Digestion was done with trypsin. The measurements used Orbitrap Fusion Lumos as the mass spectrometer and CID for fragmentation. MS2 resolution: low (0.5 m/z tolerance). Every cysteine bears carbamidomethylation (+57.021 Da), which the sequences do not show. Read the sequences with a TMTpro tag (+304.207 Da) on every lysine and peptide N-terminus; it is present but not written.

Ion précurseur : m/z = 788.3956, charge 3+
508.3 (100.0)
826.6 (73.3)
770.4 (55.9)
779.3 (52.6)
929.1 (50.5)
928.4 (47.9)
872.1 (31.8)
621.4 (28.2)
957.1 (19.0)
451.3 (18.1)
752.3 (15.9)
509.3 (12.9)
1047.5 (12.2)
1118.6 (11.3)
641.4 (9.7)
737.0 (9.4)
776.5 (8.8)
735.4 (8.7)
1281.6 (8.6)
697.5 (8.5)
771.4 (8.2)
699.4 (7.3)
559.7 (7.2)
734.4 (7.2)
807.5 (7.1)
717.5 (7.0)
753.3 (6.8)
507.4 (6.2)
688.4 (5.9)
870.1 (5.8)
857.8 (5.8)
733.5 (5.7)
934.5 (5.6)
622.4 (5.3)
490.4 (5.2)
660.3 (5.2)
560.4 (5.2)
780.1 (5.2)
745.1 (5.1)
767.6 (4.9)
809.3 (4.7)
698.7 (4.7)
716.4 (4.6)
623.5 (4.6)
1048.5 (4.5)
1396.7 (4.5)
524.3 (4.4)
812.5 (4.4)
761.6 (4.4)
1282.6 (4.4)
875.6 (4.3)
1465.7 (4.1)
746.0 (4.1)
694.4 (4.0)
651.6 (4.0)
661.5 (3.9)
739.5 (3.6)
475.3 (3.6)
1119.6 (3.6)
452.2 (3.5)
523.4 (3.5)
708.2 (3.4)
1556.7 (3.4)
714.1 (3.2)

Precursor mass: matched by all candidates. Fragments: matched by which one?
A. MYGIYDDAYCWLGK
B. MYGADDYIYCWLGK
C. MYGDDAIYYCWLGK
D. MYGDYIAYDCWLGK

Choice D, MYGDYIAYDCWLGK. The matched b and y ions number 8 for A, 9 for B, 9 for C and 12 for D.

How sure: 99%
Fragment ions: y1 at 451.3; y1 isotope at 452.2; y2-H2O at 490.4; y2 at 508.3; y2 isotope at 509.3; b7^2 at 559.7; y3 at 621.4; y3 isotope at 622.4; b8^2 at 641.4; y4 at 807.5; b11^2 at 872.1; b12^2 at 928.4; b5 at 934.5; b13^2 at 957.1; b6 at 1047.5; b6 isotope at 1048.5; b7 at 1118.6; b7 isotope at 1119.6; b8 at 1281.6; b8 isotope at 1282.6; b9 at 1396.7; b10 at 1556.7